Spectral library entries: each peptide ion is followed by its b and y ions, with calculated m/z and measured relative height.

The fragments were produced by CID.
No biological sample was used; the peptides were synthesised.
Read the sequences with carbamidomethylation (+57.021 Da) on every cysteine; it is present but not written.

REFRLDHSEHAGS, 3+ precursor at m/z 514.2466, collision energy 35
(234.108,2.0) "y3"
(286.151,3.0) "b2"
(295.164,2.0) "b4^2"
(371.167,3.0) "y4"
(409.219,100.0) "b6^2"
(420.168,2.0) "y8^2"
(477.749,5.0) "b7^2"
(500.210,2.0) "y5"
(521.265,3.0) "b8^2"
(585.786,29.0) "b9^2"
(628.294,2.0) "y11^2"
(654.316,86.0) "b10^2"
(689.834,5.0) "b11^2"
(718.345,2.0) "b12^2"
(724.301,21.0) "y7"
(817.432,3.0) "b6"

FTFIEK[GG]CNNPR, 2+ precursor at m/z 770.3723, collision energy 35
(249.123,3.0) "b2"
(272.172,50.0) "y2"
(386.215,18.0) "y3"
(396.192,11.0) "b3"
(451.717,5.0) "y6^2"
(500.258,23.0) "y4"
(509.276,8.0) "b4"
(516.238,7.0) "y7^2"
(572.780,29.0) "y8^2"
(638.318,13.0) "b5"
(646.314,86.0) "y9^2"
(660.288,72.0) "y5"
(683.316,2.0) "b10^2"
(696.838,11.0) "y10^2"
(880.456,32.0) "b6"
(902.426,70.0) "y6"
(1031.469,100.0) "y7"
(1040.487,11.0) "b7"
(1144.553,27.0) "y8"
(1154.530,14.0) "b8"
(1268.573,39.0) "b9"
(1291.621,6.0) "y9"
(1365.626,4.0) "b10"

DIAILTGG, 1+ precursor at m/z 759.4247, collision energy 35
(229.118,2.0) "b2"
(234.108,1.0) "y3"
(300.155,13.0) "b3"
(347.193,8.0) "y4"
(413.239,41.0) "b4"
(460.277,6.0) "y5"
(526.324,70.0) "b5"
(531.314,6.0) "y6"
(627.371,100.0) "b6"
(644.398,2.0) "y7"
(684.393,59.0) "b7"

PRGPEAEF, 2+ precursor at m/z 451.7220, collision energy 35
(166.086,50.0) "y1"
(254.161,9.0) "b2"
(269.143,4.0) "b5^2"
(295.129,10.0) "y2"
(304.661,13.0) "b6^2"
(311.183,4.0) "b3"
(366.166,36.0) "y3"
(369.182,100.0) "b7^2"
(408.235,4.0) "b4"
(537.278,30.0) "b5"
(592.261,2.0) "y5"
(608.315,40.0) "b6"
(649.283,10.0) "y6"
(737.358,100.0) "b7"

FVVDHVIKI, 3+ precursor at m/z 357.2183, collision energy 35
(247.144,14.0) "b2"
(299.653,2.0) "b5^2"
(305.208,4.0) "y5^2"
(346.213,2.0) "b3"
(373.281,2.0) "y3"
(412.255,100.0) "y7^2"
(461.790,11.0) "y8^2"
(472.349,1.0) "y4"

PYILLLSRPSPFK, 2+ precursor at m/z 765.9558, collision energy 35
(261.123,27.0) "b2"
(294.181,2.0) "y2"
(374.207,44.0) "b3"
(391.234,20.0) "y3"
(478.266,3.0) "y4"
(478.800,2.0) "b8^2"
(487.292,39.0) "b4"
(522.814,1.0) "y9^2"
(575.319,40.0) "y5"
(579.356,6.0) "y10^2"
(600.376,45.0) "b5"
(619.369,2.0) "b11^2"
(635.898,32.0) "y11^2"
(692.903,1.0) "b12^2"
(713.460,27.0) "b6"
(717.429,19.0) "y12^2"
(731.420,31.0) "y6"
(800.492,11.0) "b7"
(818.452,80.0) "y7"
(931.536,100.0) "y8"
(956.593,84.0) "b8"
(1044.620,64.0) "y9"
(1053.646,3.0) "b9"
(1140.678,31.0) "b10"
(1157.704,43.0) "y10"
(1270.788,13.0) "y11"
(1384.799,12.0) "b12"
(1433.851,2.0) "y12"